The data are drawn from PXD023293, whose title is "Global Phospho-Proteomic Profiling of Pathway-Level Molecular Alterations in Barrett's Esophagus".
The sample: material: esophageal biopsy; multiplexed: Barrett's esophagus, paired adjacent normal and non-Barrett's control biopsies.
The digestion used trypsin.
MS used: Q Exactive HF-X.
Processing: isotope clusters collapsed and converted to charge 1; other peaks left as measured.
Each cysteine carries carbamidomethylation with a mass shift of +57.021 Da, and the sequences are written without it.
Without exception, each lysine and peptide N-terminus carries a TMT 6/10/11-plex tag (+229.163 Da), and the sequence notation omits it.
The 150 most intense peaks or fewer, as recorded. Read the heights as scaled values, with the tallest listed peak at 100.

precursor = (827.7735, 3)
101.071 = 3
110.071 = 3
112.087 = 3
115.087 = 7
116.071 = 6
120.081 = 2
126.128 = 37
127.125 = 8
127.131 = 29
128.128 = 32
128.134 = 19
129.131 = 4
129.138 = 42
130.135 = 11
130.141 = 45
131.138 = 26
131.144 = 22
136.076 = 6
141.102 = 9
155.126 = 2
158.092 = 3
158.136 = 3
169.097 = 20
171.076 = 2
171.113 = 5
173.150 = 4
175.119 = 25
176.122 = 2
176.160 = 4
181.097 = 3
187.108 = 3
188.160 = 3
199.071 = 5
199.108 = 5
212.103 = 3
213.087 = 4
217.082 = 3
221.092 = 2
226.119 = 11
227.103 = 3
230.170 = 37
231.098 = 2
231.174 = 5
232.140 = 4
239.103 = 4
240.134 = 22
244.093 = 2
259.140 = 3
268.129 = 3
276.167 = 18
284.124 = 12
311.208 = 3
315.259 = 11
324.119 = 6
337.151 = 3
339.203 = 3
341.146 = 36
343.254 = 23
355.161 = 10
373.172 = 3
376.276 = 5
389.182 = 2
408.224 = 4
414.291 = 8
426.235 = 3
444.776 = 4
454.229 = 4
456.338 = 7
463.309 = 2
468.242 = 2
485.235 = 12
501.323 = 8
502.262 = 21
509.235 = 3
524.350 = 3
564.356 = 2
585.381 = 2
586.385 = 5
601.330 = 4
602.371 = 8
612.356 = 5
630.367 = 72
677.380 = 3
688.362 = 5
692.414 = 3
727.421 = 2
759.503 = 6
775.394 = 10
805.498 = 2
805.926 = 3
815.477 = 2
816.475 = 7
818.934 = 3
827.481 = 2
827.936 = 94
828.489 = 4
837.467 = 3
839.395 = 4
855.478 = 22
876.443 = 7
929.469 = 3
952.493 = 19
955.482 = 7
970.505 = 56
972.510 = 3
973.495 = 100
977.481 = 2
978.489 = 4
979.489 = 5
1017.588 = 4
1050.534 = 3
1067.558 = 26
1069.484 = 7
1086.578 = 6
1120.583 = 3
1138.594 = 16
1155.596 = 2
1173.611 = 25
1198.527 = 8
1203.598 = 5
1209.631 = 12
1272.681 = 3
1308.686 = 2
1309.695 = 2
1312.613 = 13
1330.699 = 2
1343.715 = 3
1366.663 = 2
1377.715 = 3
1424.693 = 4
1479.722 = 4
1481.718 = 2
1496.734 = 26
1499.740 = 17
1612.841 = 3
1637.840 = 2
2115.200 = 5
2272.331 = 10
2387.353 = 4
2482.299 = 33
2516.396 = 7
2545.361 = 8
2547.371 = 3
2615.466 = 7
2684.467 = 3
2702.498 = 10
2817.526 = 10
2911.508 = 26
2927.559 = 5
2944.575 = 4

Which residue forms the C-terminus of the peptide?
That is arginine (R).

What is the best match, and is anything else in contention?
LASEPQDPAAVSLPTSSVPETR
Reliability: 0.99

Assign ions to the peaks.
101.071 (Q immonium), 112.087 (R-NH3 immonium), 126.128 (reporter ion), 127.125 (reporter ion), 127.131 (reporter ion), 128.128 (reporter ion), 128.134 (reporter ion), 129.131 (reporter ion), 129.138 (reporter ion), 130.135 (reporter ion), 130.141 (reporter ion), 131.138 (reporter ion), 131.144 (reporter ion), 141.102 (int PA-CO), 158.092 (y_1-NH3), 169.097 (int PA), 171.113 (int AV), 175.119 (y_1), 176.122 (y_1 M+1), 181.097 (int PT-H2O), 187.108 (int VS), 199.071 (int SE-H2O), 199.108 (int PT), 213.087 (int DP), 217.082 (int SE), 226.119 (int PQ), 227.103 (int EP), 230.170 (whole tag), 231.098 (int ET), 231.174 (whole tag M+1), 240.134 (int PAA), 244.093 (int QD), 259.140 (y_2-NH3), 276.167 (y_2), 284.124 (int DPA), 315.259 (a_1), 337.151 (int EPQ-H2O), 339.203 (int PAAV), 341.146 (int PQD), 343.254 (b_1), 355.161 (int EPQ), 373.172 (int PTSS), 414.291 (b_2), 426.235 (int PAAVS), 485.235 (y_4-NH3), 501.323 (b_3), 502.262 (y_4), 509.235 (int PQDPA), 601.330 (y_5), 602.371 (a_4), 612.356 (b_4-H2O), 630.367 (b_4), 688.362 (y_6), 727.421 (b_5), 775.394 (y_7), 827.481 (a_6), 837.467 (b_6-H2O), 855.478 (b_6), 876.443 (y_8), 952.493 (b_7-H2O), 955.482 (y_9-H2O), 970.505 (b_7), 973.495 (y_9), 1050.534 (b_8-NH3), 1067.558 (b_8), 1086.578 (y_10), 1120.583 (b_9-H2O), 1138.594 (b_9), 1155.596 (y_11-H2O), 1173.611 (y_11), 1209.631 (b_10), 1272.681 (y_12), 1343.715 (y_13), 1377.715 (b_12-H2O)

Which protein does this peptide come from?
Mitotic-spindle organizing protein 2A (MZT2A, Q6P582), residues 85 to 106; number of other genes with the same peptide: 1.

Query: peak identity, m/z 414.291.
m/z 414.291 is due to b_2, that is, the first 2 residues (LA), charge 1+.

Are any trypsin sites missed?
There are none.

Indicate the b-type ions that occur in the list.
b1, b2, b3, b4, b5, b6, b7, b8, b9 and b10.